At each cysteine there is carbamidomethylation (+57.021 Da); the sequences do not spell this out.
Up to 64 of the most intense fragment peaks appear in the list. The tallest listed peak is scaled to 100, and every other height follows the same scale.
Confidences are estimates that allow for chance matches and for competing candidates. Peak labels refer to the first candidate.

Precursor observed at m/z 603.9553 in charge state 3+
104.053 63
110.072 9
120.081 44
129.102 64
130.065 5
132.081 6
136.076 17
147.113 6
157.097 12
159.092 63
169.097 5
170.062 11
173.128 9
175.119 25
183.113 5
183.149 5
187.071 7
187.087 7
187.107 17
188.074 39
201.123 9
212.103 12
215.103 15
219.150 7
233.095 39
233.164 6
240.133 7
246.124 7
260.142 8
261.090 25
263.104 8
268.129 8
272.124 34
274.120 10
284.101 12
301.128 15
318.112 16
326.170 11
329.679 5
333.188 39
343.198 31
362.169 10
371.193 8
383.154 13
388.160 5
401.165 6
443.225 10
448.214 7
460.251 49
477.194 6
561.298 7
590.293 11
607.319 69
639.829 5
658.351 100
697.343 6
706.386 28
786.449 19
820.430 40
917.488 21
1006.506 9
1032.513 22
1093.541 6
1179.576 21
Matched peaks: 175.119 (y1 +R), 333.188 (y3 +AS), 448.214 (y4 +D), 561.298 (y5 +L), 658.351 (y6 +P), 329.679 (y6^2+), 786.449 (y7 +K), 917.488 (y8 +M), 1032.513 (y9 +D), 1179.576 (y10 +F), 590.293 (y10^2+), 639.829 (y11^2+ +V), 697.343 (y12^2+ +D), 261.090 (b2 +ME), 318.112 (b3 +G), 233.095 (a2), 272.124 (internal-GVD), 326.170 (internal-PLD), 362.169 (internal-DVF), 371.193 (internal-GVDV), 401.165 (internal-EGVD), 477.194 (internal-DVFD), 104.053 (imm M), 120.081 (imm F)
Call: MEGVDVFDMKPLDASR
Confidence: 0.99
Mods: none
Elemental formula: C77H124N20O26S2
Calculated monoisotopic mass: 1808.8437 Da
Precursor error: +0.2 ppm
Share of listed intensity explained: 45%
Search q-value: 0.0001
From protein: Cytochrome c oxidase subunit 4, mitochondrial (cox-4, P06809)
Protein positions: 82-97
Species: Neurospora crassa
Observed mass: 1808.844 Da

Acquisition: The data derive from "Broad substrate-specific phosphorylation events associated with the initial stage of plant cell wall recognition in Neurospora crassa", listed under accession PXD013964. Biological source: Neurospora crassa. Proteins were subjected to digestion with trypsin. Mass spectrometer: Q Exactive.